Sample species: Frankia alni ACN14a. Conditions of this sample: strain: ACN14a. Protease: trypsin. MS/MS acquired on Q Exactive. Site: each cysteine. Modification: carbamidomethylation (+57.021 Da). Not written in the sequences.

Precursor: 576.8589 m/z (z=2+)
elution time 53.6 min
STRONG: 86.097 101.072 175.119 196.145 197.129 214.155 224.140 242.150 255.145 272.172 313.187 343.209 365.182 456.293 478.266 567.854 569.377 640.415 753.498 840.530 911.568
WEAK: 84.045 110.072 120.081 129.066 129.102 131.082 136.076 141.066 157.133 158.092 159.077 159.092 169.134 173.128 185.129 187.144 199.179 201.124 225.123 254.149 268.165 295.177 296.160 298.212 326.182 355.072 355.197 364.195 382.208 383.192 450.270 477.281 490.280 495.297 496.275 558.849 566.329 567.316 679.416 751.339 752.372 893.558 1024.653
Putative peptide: QLASLALLAPR, probability 99%
Error: +0.5 ppm | From protein: Luciferase-like domain-containing protein (FRAAL0761, Q0RSM8) | Residues: 79-89 | Measured neutral mass: 1151.703 Da | Residues whose order the peaks leave open: none
Assigned peaks: y1+ = 175.119, y2+ = 272.172, y3+ = 343.209, y4+ = 456.293, y5+ = 569.377, y6+ = 640.415, y7+ = 753.498, y8+ = 840.530, y9+ = 911.568, y10+ = 1024.653, b2+ = 242.150, b3+ = 313.187, y1-NH3+ = 158.092, y2-NH3+ = 255.145, y3-NH3+ = 326.182, y9-H2O+ = 893.558, b2-H2O+ = 224.140, b2-NH3+ = 225.123, b3-H2O+ = 295.177, b3-NH3+ = 296.160, b4-H2O+ = 382.208, b4-NH3+ = 383.192, b5-H2O+ = 495.297, b5-NH3+ = 496.275, b6-H2O+ = 566.329, b6-NH3+ = 567.316, b7-H2O+ = 679.416, a1+ = 101.072, a2+ = 214.155, parent-H2O++ = 567.854, AS-CO internal = 131.082, AS-H2O internal = 141.066, LA-CO internal = 157.133, AS internal = 159.077, SL-CO internal = 173.128, LA internal = 185.129, SL internal = 201.124, LAL internal = 298.212, imm Q-NH3 = 84.045, imm L/I = 86.097